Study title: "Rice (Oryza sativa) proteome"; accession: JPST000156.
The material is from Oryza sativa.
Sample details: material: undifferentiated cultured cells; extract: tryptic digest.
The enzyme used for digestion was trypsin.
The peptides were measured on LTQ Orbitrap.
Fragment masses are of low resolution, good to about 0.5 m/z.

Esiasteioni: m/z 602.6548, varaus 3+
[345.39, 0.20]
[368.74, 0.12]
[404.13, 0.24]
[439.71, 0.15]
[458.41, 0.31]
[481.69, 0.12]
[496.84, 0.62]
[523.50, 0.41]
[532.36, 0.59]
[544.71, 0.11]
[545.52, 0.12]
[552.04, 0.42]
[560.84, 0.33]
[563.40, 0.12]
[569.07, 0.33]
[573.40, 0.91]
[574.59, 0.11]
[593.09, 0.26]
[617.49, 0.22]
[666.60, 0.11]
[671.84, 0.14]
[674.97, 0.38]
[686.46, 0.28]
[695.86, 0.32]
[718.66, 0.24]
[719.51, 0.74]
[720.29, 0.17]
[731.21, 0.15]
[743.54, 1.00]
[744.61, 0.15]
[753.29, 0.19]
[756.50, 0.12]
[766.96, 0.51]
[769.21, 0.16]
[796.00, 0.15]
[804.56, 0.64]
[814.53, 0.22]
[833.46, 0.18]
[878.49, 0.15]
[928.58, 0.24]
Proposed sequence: TPAELSHAANAGLDIAVR
Estimated confidence: near certain, 99%
Molecular formula: C77H128N24O26
Theoretical neutral mass: 1804.9432 Da
Bonds covered: 12 of 17
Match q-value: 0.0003
Protein: L-ascorbate peroxidase 1, cytosolic (APX1, Q10N21)
Residues: 62-79
Stretches of unproven order: E4-H7, V17-R18
Fragment ions: 345.39: y3+; 368.74: b7++; 439.71: b9++; 458.41: y4+; 496.84: b10++; 523.50: b11-H2O++; 532.36: b11++; 560.84: b12++; 569.07: y17+++; 573.40: y5+; 574.59: y5+ 13C; 617.49: b13++; 674.97: b14++; 686.46: y6+; 743.54: y7+; 744.61: y7+ 13C; 766.96: b16++; 769.21: y15++; 804.56: y16++; 814.53: y8+; 878.49: b9+; 928.58: y9+